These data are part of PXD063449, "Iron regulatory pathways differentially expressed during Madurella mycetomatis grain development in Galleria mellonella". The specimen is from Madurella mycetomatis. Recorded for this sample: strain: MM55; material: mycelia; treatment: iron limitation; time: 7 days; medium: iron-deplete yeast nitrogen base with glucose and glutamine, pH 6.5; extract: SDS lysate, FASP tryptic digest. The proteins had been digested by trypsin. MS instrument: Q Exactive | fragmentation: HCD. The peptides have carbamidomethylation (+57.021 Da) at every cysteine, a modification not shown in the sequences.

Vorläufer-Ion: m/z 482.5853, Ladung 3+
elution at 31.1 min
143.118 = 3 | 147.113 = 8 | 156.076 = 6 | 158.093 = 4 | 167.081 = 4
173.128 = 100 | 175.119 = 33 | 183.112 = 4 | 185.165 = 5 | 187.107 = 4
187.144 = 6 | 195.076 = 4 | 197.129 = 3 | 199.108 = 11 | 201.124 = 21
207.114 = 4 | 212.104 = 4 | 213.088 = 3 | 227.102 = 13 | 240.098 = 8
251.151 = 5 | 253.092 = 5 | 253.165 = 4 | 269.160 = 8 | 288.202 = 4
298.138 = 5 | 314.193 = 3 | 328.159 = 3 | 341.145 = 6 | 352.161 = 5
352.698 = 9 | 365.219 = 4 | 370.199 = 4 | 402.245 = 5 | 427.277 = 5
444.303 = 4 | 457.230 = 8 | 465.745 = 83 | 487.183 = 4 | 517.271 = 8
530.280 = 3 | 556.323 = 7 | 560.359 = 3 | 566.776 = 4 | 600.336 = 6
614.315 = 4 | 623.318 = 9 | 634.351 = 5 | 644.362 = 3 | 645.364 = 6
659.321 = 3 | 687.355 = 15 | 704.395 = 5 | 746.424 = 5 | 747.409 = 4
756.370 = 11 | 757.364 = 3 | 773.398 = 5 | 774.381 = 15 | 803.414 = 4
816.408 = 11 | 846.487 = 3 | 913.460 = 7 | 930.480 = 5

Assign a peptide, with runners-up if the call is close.
TVLSDPEMEIRR (near certain)

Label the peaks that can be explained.
175.119 y1, 444.303 y3, 704.395 y5, 352.698 y5++, 930.480 y7, 465.745 y7++, 566.776 y9++, 623.318 y10++, 201.124 b2, 158.093 y1-NH3, 314.193 y2-NH3, 427.277 y3-NH3, 556.323 y4-NH3, 687.355 y5-NH3, 816.408 y6-NH3, 913.460 y7-NH3, 457.230 y7-NH3++, 614.315 y10-H2O++, 183.112 b2-H2O, 173.128 a2, 199.108 int. PE-CO, 213.088 int. DP, 227.102 int. PE, 487.183 int. PEME, 756.370 int. PEMEIR

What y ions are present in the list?
y1, y3, y5, y7, y9 and y10.

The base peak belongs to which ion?
Ion: a2. m/z: 173.128. Corresponds to the first 2 residues (TV), charge 1+, minus CO.